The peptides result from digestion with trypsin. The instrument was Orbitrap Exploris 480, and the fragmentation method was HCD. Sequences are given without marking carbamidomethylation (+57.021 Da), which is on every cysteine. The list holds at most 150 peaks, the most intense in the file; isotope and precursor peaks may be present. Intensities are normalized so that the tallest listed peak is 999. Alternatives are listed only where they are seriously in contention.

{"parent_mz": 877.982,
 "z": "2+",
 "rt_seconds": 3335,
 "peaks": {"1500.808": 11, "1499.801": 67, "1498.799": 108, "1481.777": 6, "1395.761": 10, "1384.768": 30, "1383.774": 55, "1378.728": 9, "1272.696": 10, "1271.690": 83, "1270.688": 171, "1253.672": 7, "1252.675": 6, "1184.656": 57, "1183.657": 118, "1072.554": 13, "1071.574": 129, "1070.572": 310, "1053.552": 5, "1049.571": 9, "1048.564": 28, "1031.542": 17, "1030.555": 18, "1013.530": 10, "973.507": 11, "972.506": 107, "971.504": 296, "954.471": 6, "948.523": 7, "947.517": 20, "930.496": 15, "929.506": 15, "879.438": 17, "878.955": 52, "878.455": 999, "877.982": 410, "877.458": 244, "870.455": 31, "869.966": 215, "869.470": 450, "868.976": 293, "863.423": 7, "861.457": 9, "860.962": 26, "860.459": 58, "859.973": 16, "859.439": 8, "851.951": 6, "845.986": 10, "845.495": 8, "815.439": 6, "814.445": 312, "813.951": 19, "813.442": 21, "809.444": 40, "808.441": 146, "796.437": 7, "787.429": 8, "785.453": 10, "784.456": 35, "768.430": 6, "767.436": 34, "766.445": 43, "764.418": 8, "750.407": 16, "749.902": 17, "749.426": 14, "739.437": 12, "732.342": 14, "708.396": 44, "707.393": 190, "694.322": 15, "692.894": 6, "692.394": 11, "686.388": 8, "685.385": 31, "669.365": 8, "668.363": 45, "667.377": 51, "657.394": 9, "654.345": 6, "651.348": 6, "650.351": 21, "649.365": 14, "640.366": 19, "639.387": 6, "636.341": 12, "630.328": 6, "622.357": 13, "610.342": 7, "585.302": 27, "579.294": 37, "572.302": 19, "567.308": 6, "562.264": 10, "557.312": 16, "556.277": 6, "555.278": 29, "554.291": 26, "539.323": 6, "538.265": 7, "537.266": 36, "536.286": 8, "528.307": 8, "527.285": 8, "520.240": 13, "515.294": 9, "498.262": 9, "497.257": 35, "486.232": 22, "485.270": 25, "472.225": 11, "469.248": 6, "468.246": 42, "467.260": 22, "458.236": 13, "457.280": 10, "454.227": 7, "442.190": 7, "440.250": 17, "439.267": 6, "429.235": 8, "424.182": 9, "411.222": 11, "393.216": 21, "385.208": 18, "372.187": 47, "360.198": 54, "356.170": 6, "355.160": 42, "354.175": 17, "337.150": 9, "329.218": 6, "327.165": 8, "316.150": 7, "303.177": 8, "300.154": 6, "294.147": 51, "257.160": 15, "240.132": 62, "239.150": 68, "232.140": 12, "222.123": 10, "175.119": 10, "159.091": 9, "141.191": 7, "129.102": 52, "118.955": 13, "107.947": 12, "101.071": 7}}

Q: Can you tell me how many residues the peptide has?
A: Number of residues: 16.

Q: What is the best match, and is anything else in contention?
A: QKDLSIVYTPLHGAGR (0.99)

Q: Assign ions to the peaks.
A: 101.07: a1, 175.12: y1, 232.14: y2, 239.15: b2-H2O, 240.13: b2-NH3, 257.16: b2, 303.18: y3, 316.15: int(DLS), 354.18: b3-H2O, 355.16: b3-NH3, 360.20: y4, 372.19: b3, 429.24: int(DLSI), 457.28: a4, 467.26: b4-H2O, 468.25: b4-NH3, 469.25: b4-NH3 iso1, 485.27: b4, 497.26: y5, 498.26: y5 iso1, 554.29: b5-H2O, 555.28: b5-NH3, 556.28: b5-NH3 iso1, 572.30: b5, 610.34: y6, 657.39: a6, 667.38: b6-H2O, 668.36: b6-NH3, 669.37: b6-NH3 iso1, 685.39: b6, 686.39: b6 iso1, 692.39: y13(2+), 692.89: y13(2+) iso1, 707.39: y7, 708.40: y7 iso1, 749.90: y14(2+), 750.41: y14(2+) iso1, 766.45: b7-H2O, 767.44: b7-NH3, 784.46: b7, 785.45: b7 iso1, 808.44: y8, 809.44: y8 iso1, 868.98: prec-H2O(2+), 869.47: prec-NH3(2+), 869.97: prec-NH3(2+) iso1, 877.98: prec(2+), 929.51: b8-H2O, 930.50: b8-NH3, 947.52: b8, 948.52: b8 iso1, 954.47: y9-NH3, 971.50: y9, 972.51: y9 iso1, 973.51: y9 iso2, 1030.56: b9-H2O, 1031.54: b9-NH3, 1048.56: b9, 1049.57: b9 iso1, 1053.55: y10-NH3, 1070.57: y10, 1071.57: y10 iso1, 1183.66: y11, 1184.66: y11 iso1, 1252.68: y12-H2O, 1253.67: y12-NH3, 1270.69: y12, 1271.69: y12 iso1, 1272.70: y12 iso2, 1378.73: b12-NH3, 1383.77: y13, 1384.77: y13 iso1, 1395.76: b12, 1481.78: y14-NH3, 1498.80: y14, 1499.80: y14 iso1, 1500.81: y14 iso2

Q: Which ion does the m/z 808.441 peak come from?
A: At m/z 808.441: y8, corresponding to the last 8 residues (TPLHGAGR), charge 1+.

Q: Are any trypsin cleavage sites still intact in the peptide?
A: The count is 1, after K2.

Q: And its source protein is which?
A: Phospho-sugar mutase (DWX27_08045, A0AAQ0LQ34, Bacteroides intestinalis), residues 230 to 245; the same sequence is also encoded elsewhere (other genes: 6).